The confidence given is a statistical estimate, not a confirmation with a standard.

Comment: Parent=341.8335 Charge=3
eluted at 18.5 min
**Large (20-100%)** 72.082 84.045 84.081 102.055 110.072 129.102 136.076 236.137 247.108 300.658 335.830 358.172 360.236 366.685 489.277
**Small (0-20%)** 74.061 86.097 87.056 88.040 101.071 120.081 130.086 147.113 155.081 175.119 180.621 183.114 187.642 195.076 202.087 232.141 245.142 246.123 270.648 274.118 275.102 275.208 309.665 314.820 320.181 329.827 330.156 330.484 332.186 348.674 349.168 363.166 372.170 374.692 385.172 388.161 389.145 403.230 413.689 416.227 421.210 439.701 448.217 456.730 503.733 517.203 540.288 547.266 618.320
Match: QYNEEGRK (prob. 99%)
Mods: none | Mass error: +0.5 ppm | Share of listed intensity explained: 62% | Cleavages seen: 6 of 7 | Protein: Heterogeneous nuclear ribonucleoprotein U-like protein 1 (HNRNPUL1, Q9BUJ2) | Location: 593-600 | Taxon: Homo sapiens | Precursor neutral mass: 1022.479 Da | Order not fixed by the main ion series: G6-R7
Ions assigned:
147.113 → y1 +K
74.061 → y1++
360.236 → y3 +GR
180.621 → y3++
489.277 → y4 +E
245.142 → y4++
618.320 → y5 +E
309.665 → y5++
366.685 → y6++ +N
448.217 → y7++ +Y
129.102 → y1-H2O
130.086 → y1-NH3
236.137 → y4-H2O++
300.658 → y5-H2O++
358.172 → y6-NH3++
439.701 → y7-NH3++
274.118 → b2-H2O
275.102 → b2-NH3
388.161 → b3-H2O
389.145 → b3-NH3
517.203 → b4-H2O
101.071 → a1
335.830 → parent-H2O+++
84.045 → imm E-H2O
84.081 → imm K-NH3
87.056 → imm N
102.055 → imm E
136.076 → imm Y

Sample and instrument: The specimen is from Homo sapiens. Sample conditions: material: glioblastoma cell line cells. Peptides were fragmented with HCD.